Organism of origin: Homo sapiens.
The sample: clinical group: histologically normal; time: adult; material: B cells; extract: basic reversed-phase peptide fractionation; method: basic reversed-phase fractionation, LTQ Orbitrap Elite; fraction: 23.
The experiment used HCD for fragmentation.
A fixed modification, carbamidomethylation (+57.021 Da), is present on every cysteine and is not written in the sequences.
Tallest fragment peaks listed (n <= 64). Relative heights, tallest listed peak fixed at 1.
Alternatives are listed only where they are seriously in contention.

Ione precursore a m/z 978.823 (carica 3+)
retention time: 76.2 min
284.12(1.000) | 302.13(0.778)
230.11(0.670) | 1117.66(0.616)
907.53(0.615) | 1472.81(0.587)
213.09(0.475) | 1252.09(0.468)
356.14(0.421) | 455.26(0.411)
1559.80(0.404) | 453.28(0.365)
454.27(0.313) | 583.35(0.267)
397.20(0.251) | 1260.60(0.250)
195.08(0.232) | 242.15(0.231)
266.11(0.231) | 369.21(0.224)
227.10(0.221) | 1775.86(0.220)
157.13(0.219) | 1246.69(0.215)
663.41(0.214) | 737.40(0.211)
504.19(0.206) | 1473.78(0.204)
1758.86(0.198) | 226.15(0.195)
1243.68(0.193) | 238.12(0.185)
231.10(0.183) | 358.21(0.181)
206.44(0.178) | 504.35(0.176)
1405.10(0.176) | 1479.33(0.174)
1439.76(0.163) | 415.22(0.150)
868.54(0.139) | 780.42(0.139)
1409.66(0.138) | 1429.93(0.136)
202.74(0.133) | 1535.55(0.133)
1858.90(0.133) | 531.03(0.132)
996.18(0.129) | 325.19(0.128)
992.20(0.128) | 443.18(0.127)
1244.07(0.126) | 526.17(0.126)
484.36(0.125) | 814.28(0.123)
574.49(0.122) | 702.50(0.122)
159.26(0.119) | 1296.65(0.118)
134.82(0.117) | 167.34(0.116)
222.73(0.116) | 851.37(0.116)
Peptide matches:
1) ETAIQTEDSAISESPEEPLPNLKPKPN (confidence 90%)
PTMs: none
Matched intensity: 54%
Protein match: Cordon-bleu protein-like 1 (COBLL1, Q53SF7)
Protein's organism: Homo sapiens
Residues the ladder does not order: E1-T2, Q5-E13, P15-E17, P18-L19, P20-L22, P26-N27
What each peak is: b2-18 = 213.09 | int(KP) = 226.15 | int(PE) = 227.10 | y2 = 230.11 | b2 = 231.10 | int(IQ) = 242.15 | b3-18 = 284.12 | b3 = 302.13 | int(LPN) = 325.19 | int(PEE) = 356.14 | y3 = 358.21 | b4-18 = 397.20 | b4 = 415.22 | int(ESPE) = 443.18 | int(PNLK) = 453.28 | y8(2+) = 454.27 | y4 = 455.26 | y5 = 583.35 | int(PLPNLK) = 663.41 | y14(2+) = 780.42 | y8 = 907.53 | y10 = 1117.66 | y13 = 1472.81